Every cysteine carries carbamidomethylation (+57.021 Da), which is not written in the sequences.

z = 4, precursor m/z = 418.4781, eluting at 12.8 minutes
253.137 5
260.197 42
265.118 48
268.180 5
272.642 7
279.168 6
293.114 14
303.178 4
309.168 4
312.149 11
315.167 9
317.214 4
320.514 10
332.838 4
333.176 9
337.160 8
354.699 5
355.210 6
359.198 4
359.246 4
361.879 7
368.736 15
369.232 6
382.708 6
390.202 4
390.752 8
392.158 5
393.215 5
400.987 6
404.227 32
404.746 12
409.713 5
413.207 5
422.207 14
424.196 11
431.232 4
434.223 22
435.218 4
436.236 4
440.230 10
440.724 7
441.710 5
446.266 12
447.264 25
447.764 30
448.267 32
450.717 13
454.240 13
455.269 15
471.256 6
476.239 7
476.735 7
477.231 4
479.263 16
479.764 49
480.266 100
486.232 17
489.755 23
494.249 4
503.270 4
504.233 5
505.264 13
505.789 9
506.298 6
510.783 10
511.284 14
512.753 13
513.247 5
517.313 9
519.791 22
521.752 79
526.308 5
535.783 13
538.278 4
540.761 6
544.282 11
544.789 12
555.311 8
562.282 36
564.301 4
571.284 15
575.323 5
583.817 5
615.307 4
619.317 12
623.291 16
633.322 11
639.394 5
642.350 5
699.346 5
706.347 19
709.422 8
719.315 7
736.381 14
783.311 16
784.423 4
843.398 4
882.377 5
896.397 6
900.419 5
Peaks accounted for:
562.282: y6
519.791: b9++
434.223: y4
455.269: b8++
511.284: b9-NH3++
505.264: y5
446.266: b8-H2O++
404.746: b7++
633.322: y7
544.282: y6-H2O
510.783: b9-H2O++
315.167: y3-H2O
333.176: y3
709.422: b6
555.311: b10++
272.642: y6-H2O++
355.210: b6++
253.137: y5++
583.817: b11++
268.180: b2-NH3
615.307: y7-H2O
Proposed peptides:
* KRPPVMVTEAGATEGK (confidence 99%)
Chemical formula: C71H123N21O23S; Calculated monoisotopic mass: 1669.8821 Da; Intensity explained: 20%; Bond coverage: 8 of 15; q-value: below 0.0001; From protein: Acetylglutamate kinase (argB, Q1D264); Position in protein: 134-149; Taxon: Myxococcus xanthus; Neutral mass: 1669.883 Da; Residues the ladder does not order: K1-M6, E14-K16
Likely co-fragmented peptide: RHAEELITAGR (3+), giving y3 303.178, y4 404.227, b4 494.249, b5 623.291

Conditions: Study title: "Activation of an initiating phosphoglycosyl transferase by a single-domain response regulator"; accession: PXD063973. Species: Myxococcus xanthus DK 1622. Conditions of this sample: strain: DK1622 background; material: cells. The digesting enzyme was trypsin. Spectra were recorded on Orbitrap Exploris 480 using HCD fragmentation.